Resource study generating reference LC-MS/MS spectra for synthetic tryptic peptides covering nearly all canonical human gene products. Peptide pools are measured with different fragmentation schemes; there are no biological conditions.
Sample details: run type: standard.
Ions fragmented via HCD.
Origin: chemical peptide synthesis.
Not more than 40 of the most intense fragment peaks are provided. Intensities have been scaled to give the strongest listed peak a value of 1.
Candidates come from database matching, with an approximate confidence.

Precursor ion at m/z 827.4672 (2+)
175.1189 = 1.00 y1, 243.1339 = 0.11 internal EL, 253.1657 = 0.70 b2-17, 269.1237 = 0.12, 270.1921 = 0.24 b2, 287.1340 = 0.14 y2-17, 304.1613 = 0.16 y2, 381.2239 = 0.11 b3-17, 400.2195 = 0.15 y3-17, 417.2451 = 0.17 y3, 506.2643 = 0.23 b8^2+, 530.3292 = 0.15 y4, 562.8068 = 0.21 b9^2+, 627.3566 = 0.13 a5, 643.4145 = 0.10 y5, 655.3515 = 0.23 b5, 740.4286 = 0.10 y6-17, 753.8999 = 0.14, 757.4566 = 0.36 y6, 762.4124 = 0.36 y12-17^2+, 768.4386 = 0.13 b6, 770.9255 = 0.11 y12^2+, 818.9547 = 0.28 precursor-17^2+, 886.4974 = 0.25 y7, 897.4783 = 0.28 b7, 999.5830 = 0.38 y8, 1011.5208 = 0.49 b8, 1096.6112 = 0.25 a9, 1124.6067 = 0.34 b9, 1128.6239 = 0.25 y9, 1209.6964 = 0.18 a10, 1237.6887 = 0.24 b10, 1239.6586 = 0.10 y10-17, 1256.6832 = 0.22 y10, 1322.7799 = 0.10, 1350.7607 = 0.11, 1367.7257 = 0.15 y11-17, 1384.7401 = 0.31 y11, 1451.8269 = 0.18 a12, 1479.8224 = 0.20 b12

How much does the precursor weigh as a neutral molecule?
In daltons, 1652.920, from (m/z − 1.00728) × 2.

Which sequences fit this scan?
IRQQELENLLLER (high)

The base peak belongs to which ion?
m/z 175.1189 represents y1, namely the last residue (R), charge 1+.

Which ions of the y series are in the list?
y1, y2, y3, y4, y5, y6, y7, y8, y9, y10, y11 and y12.